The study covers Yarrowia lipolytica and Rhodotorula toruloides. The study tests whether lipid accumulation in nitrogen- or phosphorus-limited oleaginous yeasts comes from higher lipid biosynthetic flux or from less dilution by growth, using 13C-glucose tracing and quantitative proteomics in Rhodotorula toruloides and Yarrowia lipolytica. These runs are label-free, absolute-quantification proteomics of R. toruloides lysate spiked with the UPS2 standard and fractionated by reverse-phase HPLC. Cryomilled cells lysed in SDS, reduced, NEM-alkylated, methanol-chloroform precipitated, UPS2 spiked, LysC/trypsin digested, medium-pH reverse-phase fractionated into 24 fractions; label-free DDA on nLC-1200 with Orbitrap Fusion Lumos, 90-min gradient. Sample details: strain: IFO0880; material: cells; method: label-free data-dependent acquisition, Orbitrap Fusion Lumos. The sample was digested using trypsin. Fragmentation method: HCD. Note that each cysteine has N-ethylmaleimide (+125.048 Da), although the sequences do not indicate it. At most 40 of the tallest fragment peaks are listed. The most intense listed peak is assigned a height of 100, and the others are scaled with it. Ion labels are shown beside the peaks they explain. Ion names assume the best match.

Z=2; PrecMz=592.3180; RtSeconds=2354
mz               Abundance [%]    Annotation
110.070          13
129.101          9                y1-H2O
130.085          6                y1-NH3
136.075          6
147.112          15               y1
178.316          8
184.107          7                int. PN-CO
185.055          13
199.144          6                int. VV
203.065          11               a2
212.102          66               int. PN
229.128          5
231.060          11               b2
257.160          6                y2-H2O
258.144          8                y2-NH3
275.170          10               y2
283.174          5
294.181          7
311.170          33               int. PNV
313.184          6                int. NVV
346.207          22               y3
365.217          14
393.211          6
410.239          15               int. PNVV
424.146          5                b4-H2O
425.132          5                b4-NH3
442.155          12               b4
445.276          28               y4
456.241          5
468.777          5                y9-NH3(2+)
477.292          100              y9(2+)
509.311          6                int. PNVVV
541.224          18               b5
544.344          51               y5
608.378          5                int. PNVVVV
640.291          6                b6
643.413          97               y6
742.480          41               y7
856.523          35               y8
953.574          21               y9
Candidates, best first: {"DDPNVVVVAQK": 0.99}
PTMs: none; Molecular formula: C51H86N14O18; Calculated monoisotopic mass: 1182.6245 Da; Backbone bonds with an ion: 9 of 10; Protein match: Translation machinery-associated protein 16 (FGENESH: predicted gene_2.574, A0A0K3C767); Protein positions: 184-194; Organism: Rhodotorula toruloides; Measured neutral mass: 1182.621 Da; Order not shown by the fragments: none